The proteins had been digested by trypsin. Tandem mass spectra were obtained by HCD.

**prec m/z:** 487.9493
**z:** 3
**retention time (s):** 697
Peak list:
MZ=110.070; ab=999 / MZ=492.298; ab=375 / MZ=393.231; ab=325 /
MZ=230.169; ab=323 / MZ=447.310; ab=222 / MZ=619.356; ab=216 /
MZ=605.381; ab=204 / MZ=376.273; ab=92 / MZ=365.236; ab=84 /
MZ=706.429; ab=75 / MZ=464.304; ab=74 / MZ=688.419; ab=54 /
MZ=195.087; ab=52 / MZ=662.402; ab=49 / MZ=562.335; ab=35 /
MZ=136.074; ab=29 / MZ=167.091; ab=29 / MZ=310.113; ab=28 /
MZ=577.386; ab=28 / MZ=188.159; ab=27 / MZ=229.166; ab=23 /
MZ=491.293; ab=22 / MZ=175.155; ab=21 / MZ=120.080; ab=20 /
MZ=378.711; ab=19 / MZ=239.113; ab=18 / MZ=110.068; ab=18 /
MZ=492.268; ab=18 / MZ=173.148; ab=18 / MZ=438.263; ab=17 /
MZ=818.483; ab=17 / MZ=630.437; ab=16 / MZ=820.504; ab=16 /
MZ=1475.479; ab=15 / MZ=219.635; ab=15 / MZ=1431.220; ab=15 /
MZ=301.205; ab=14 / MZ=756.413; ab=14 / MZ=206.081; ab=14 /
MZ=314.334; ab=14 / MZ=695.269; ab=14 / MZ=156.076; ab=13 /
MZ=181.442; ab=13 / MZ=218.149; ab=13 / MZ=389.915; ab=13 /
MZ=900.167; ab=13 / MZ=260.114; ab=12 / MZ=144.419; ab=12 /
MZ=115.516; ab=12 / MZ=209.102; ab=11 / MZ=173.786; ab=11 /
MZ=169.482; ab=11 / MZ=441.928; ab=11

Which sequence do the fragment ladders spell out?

Since the precursor at m/z 487.9493 has charge 3+, its neutral mass is 1460.826 Da.

The y series is read from the C-terminus and starts from water plus a proton (19.018):
y1 376.273: +357.255 = K(+229.16)
y2 447.310: +71.037 = A
y3 562.335: +115.025 = D
y4 619.356: +57.021 = G
y5 756.413: +137.057 = H
Last y -> MH+ (whole peptide): 705.42 = an unresolved gap

From the N-terminus, the b series, with one proton (1.007) as its origin:
b1 393.231: +392.224 = Y with the terminal +229.16
b2 492.298: +99.067 = V
b3 605.381: +113.083 = L/I
b4 706.429: +101.048 = T

Record: peptide (+229.16)-YVITHGDAK(+229.16), matched; mass 1460.839 Da, calculated. Note that the steps do not separate L from I.

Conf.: very strong, 99%
Fragment matches: 110.070 is imm. H; 492.298 is b2; 393.231 is b1; 230.169 is cleaved tag; 447.310 is y2; 619.356 is y4; 605.381 is b3; 376.273 is y1; 365.236 is a1; 706.429 is b4; 464.304 is a2; 688.419 is b4-H2O; 195.087 is internal-HG; 562.335 is y3; 136.074 is imm. Y; 167.091 is internal-HG-CO; 310.113 is internal-HGD; 577.386 is a3; 378.711 is y5 2+; 239.113 is internal-TH; 756.413 is y5